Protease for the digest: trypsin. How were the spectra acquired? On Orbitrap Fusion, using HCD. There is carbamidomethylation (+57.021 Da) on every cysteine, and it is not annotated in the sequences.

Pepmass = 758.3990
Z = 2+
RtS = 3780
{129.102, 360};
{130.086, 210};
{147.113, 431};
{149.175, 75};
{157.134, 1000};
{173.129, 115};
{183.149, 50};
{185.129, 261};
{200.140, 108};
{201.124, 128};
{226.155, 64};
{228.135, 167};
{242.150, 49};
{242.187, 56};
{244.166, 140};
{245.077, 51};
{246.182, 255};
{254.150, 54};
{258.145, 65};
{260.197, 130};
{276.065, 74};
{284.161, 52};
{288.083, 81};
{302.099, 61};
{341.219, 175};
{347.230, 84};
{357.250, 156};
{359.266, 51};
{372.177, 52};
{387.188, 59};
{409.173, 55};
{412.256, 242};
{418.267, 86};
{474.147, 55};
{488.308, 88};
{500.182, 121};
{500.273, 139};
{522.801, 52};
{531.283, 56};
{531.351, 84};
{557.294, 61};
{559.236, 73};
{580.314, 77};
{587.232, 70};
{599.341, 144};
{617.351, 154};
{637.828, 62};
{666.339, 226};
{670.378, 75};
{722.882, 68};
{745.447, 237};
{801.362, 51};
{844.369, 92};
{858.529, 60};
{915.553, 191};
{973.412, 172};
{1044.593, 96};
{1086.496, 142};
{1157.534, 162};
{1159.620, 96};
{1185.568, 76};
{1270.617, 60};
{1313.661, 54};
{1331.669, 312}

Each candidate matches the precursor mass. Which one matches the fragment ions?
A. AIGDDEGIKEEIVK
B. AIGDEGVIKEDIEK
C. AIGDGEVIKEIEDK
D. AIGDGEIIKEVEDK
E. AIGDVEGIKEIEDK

The answer is A, AIGDDEGIKEEIVK.

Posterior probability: 99%
Explained peaks: y1 +K = 147.113, y2 +V = 246.182, y3 +I = 359.266, y4 +E = 488.308, y5 +E = 617.351, y6 +K = 745.447, y7 +I = 858.529, y8 +G = 915.553, y9 +E = 1044.593, y9^2+ = 522.801, y10 +D = 1159.620, y10^2+ = 580.314, y11^2+ +D = 637.828, y12 +G = 1331.669, y12^2+ = 666.339, y13^2+ +I = 722.882, b2 +AI = 185.129, b3 +G = 242.150, b11 = 1157.534, b12 +I = 1270.617, y1-H2O = 129.102, y1-NH3 = 130.086, y5-H2O = 599.341, y12-H2O = 1313.661, a2 = 157.134, int IK = 242.187, int DE = 245.077, int KE = 258.145, int GDD = 288.083, int DEG = 302.099, int EEI = 372.177, int KEE = 387.188, int IKEE = 500.273